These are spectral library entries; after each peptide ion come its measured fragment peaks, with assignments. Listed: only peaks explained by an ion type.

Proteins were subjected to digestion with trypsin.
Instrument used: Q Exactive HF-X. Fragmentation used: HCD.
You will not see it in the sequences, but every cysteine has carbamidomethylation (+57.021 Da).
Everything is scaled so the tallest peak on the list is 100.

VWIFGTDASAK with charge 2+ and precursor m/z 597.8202
[286.159,100] [b2]; [909.481,69] [y9]; [796.394,67] [y8]; [258.164,44] [a2];
[649.324,33] [y7]; [201.126,21] [y2-NH3]; [129.104,14] [y1-H2O]; [376.225,10] [y4];
[159.094,10] [imm. W]; [120.083,9] [imm. F]; [305.186,9] [y3]; [147.115,5] [y1]
ID confidence: 99%

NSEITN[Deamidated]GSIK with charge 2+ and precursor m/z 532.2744
[129.104,100] [y1-H2O]; [620.334,55] [y6]; [733.421,44] [y7]; [147.115,40] [y1];
[202.085,35] [b2]; [862.462,26] [y8]; [174.090,25] [a2]; [130.088,22] [y1-NH3];
[331.130,20] [b3]; [404.256,20] [y4]; [260.201,15] [y2]; [102.057,15] [imm. E];
[519.286,13] [y5]; [313.119,11] [b3-H2O]; [314.101,8] [b3-NH3]; [185.058,8] [b2-NH3];
[844.449,7] [y8-H2O]; [347.235,7] [y3]; [949.490,7] [y9]
ID confidence: 99%

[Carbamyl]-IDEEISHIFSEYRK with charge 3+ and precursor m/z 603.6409
[129.104,100] [a1]; [826.911,57] [y13 2+]; [136.078,35] [imm. Y]; [829.432,28] [y6];
[157.099,26] [b1]; [769.396,24] [y12 2+]; [583.808,19] [y9 2+]; [374.126,17] [int(DEE)];
[704.875,16] [y11 2+]; [942.517,16] [y7]; [640.351,15] [y10 2+]; [245.080,15] [int(DE)];
[682.361,14] [y5]; [1166.612,12] [y9]; [201.126,12] [int(IS)]; [120.083,10] [imm. F];
[466.284,10] [y3]; [272.128,9] [b2]; [760.390,9] [y12-H2O 2+]; [338.187,9] [int(ISH)];
[225.102,9] [int(SH)]; [817.901,8] [y13-H2O 2+]; [102.057,8] [imm. E]; [540.794,7] [y8 2+ iso1];
[540.297,7] [y8 2+]; [695.870,7] [y11-H2O 2+]; [1079.581,7] [y8]; [110.073,7] [imm. H];
[244.133,5] [a2]; [183.115,5] [int(IS-H2O)]; [259.096,5] [int(EE)]; [217.086,4] [int(SE)]
ID confidence: 85%

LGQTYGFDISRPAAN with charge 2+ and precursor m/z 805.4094
[1047.536,100] [y10]; [101.073,64] [imm. Q]; [1210.602,55] [y11]; [977.491,53] [b9-H2O];
[120.083,48] [imm. F]; [356.198,43] [y7-NH3 2+]; [843.443,41] [y8]; [615.329,40] [y6];
[136.078,39] [imm. Y]; [1311.653,32] [y12]; [299.176,32] [b3]; [728.417,28] [y7];
[372.191,27] [y4]; [990.513,25] [y9]; [382.216,16] [b4-H2O]; [1030.511,15] [y10-NH3];
[171.115,15] [b2]
ID confidence: 99%